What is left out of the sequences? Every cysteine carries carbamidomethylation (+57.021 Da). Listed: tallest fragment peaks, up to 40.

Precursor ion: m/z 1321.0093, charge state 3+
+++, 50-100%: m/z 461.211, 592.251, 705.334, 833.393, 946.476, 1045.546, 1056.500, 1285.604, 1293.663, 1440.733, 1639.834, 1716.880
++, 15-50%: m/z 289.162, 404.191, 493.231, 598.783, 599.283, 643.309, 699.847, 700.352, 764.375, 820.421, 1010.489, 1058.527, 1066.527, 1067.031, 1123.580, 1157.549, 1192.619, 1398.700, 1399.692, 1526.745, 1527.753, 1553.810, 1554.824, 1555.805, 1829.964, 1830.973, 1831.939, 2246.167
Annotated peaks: y2+ at 289.16, y3+ at 404.19, y4+ at 461.21, y5+ at 592.25, y6+ at 705.33, y7+ at 833.39, y8+ at 946.48, y9+ at 1045.55, y10+ at 1192.62, y11+ at 1293.66, y12+ at 1440.73, y13+ at 1553.81, y14+ at 1716.88, y15+ at 1829.96, b9+ at 1056.50, b10+ at 1157.55, b12+ at 1285.60, b12++ at 643.31, b13+ at 1398.70, b13++ at 699.85, b14+ at 1526.75, b15+ at 1639.83, b15++ at 820.42, b19++ at 1066.53, b11-H2O++ at 598.78, b27-H2O++ at 1555.81, int DYIT at 493.23, b11-H2O++ isotope at 599.28, b13++ isotope at 700.35, b19++ isotope at 1067.03, b13+ isotope at 1399.69, b14+ isotope at 1527.75, y13+ isotope at 1554.82, y15+ isotope at 1830.97
Ranking:
- HTISPEDYITGALQIYTDIIYIFTFVLQLMGDRN (99%)
Modified residues: none; Calculated monoisotopic mass: 3960.0019 Da; Precursor mass error: +1.0 ppm; Bonds covered: 20 of 33; Order not shown by the fragments: H1-I9, G11-A12, Y16-I19, R33-N34

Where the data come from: The biological material was derived from Homo sapiens. For these spectra the fragmentation method was HCD.